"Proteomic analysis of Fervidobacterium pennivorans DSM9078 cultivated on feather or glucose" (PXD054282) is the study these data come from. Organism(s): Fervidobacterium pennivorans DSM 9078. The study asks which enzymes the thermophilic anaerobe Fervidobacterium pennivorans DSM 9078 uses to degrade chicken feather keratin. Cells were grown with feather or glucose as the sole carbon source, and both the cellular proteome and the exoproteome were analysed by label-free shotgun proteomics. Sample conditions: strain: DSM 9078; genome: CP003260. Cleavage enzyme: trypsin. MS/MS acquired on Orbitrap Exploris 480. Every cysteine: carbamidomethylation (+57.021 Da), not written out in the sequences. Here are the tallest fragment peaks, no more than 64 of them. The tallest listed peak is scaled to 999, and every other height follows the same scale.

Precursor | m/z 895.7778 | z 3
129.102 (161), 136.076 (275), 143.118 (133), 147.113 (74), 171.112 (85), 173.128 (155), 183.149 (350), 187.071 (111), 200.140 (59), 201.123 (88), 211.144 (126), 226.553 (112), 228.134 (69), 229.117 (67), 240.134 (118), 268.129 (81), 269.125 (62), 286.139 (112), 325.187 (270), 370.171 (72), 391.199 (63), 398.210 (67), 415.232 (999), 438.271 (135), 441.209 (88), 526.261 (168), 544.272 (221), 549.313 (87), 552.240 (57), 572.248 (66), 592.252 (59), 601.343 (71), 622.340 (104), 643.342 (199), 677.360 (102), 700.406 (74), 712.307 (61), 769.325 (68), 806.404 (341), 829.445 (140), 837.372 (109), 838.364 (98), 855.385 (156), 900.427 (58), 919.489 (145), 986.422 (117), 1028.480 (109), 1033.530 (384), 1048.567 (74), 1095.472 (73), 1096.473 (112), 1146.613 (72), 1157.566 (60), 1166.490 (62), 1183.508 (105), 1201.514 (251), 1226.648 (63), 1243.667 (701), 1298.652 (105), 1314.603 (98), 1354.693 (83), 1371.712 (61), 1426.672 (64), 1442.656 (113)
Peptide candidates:
1. EGVEPTGNAMGTGIQPINLYVEPGNK: confident
Elemental formula: C116H185N31O40S; Calculated mass: 2684.3116 Da; Precursor error: -0.0 ppm; Intensity explained: 80%; Backbone bonds with an ion: 15 of 25; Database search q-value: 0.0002; From protein: Zn-dependent protease-like protein (Ferpe_1908, H9UEL4); Residues: 315-340; Observed mass: 2684.312 Da; Residues the ladder does not order: E1-G2, E4-A9, G11-G13, P23-N25
Fragment matches: 129.102 is y1-H2O+; 136.076 is immonium Y; 143.118 is int. GI-CO; 147.113 is y1+; 171.112 is int. GI; 183.149 is int. PI-CO; 187.071 is b2+; 200.140 is int. IN-CO; 201.123 is int. VE-CO; 211.144 is int. PI; 228.134 is int. IN; 229.117 is int. VE; 268.129 is b3-H2O+; 269.125 is int. PGN; 286.139 is b3+; 325.187 is int. PIN; 370.171 is int. PTGN; 391.199 is int. NLY; 415.232 is y4+; 438.271 is int. PINL; 441.209 is int. PTGNA; 526.261 is y5-H2O+; 544.272 is y5+; 572.248 is int. PTGNAM; 622.340 is y11++; 643.342 is y6+; 677.360 is y12-H2O++; 700.406 is int. PINLYV; 806.404 is y7+; 837.372 is b9-H2O+; 838.364 is b9-NH3+; 855.385 is b9+; 919.489 is y8+; 986.422 is b10+; 1033.530 is y9+; 1146.613 is y10+; 1183.508 is b13-H2O+; 1201.514 is b13+; 1226.648 is y11-NH3+; 1243.667 is y11+; 1314.603 is b14+; 1354.693 is y12-NH3+; 1442.656 is b15+